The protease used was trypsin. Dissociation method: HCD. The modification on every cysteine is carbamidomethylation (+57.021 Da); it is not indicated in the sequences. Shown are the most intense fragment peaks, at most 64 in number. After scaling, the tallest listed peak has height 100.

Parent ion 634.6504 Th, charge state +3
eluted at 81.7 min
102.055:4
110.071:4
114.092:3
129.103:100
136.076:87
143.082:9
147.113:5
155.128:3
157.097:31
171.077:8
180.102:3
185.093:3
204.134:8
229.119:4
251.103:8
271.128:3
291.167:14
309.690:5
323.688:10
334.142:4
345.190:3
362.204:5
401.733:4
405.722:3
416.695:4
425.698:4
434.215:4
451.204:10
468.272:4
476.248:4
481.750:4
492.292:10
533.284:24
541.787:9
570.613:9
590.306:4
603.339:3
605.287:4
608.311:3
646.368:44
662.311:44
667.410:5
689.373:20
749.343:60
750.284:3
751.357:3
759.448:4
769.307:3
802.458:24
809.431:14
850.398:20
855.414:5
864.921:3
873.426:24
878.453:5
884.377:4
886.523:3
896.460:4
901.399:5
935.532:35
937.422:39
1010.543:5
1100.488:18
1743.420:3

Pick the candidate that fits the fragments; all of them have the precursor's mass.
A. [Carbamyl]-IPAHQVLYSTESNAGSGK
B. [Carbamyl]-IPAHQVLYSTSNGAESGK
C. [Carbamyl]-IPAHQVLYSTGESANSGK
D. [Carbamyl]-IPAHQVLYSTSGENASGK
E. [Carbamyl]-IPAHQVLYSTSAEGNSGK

Best fit: D
Count of matched b and y ions: 15 for A, 16 for B, 16 for C, 19 for D and 16 for E.

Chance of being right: 0.99
Explained peaks: 147.113 [y1]; 204.134 [y2]; 291.167 [y3]; 362.204 [y4]; 476.248 [y5]; 605.287 [y6]; 662.311 [y7]; 749.343 [y8]; 850.398 [y9]; 425.698 [y9^2]; 937.422 [y10]; 1100.488 [y11]; 873.426 [y17^2]; 157.097 [b1]; 590.306 [b5]; 689.373 [b6]; 345.190 [b6^2]; 802.458 [b7]; 401.733 [b7^2]; 416.695 [y9-H2O^2]; 864.921 [y17-NH3^2]; 129.103 [a1]; 251.103 [int(YS)]; 434.215 [int(PAHQ)]; 533.284 [int(PAHQV)]; 646.368 [int(PAHQVL)]; 102.055 [E immonium]; 110.071 [H immonium]; 136.076 [Y immonium]